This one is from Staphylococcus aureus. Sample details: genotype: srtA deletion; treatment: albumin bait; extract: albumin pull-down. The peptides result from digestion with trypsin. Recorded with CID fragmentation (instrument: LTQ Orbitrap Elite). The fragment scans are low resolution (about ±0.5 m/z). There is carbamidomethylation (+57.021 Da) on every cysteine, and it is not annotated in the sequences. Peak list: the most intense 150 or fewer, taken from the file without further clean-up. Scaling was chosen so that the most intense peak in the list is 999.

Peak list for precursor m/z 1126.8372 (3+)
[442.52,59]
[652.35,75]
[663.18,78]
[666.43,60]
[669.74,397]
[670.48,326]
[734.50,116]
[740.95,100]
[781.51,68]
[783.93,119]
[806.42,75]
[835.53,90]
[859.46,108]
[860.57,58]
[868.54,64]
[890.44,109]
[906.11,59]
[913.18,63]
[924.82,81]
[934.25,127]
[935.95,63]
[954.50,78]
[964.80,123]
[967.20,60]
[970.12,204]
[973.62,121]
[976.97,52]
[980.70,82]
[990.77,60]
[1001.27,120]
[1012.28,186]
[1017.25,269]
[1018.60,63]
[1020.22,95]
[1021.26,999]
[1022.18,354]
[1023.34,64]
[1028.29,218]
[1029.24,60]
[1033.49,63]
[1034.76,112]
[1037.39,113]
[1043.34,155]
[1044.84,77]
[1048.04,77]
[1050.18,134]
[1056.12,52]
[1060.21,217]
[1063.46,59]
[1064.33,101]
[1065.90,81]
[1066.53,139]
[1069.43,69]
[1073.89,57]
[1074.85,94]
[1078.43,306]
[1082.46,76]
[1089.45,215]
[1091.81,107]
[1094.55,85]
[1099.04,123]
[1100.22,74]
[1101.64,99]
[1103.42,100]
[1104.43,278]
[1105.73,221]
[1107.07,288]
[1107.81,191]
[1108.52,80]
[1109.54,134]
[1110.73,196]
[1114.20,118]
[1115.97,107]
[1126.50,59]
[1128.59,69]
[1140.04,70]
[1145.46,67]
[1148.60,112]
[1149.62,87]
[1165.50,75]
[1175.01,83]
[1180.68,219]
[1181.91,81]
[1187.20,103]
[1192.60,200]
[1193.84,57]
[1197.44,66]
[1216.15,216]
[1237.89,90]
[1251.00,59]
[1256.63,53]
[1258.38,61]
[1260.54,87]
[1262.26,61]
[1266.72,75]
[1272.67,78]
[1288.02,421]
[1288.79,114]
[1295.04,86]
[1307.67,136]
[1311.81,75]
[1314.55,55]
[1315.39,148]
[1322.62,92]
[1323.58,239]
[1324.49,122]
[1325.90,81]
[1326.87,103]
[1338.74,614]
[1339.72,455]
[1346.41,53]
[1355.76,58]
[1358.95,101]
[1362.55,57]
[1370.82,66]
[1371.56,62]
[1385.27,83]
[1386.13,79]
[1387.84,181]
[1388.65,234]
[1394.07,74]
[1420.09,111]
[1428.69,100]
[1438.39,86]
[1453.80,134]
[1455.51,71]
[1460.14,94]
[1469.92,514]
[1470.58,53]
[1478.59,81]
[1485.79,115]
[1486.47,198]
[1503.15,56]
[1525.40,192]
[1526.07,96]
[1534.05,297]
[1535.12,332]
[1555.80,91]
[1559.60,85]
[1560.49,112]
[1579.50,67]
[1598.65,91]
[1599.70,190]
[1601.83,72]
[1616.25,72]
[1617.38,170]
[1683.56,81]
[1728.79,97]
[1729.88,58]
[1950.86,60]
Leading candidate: unidentified
Measured neutral mass: 3377.490 Da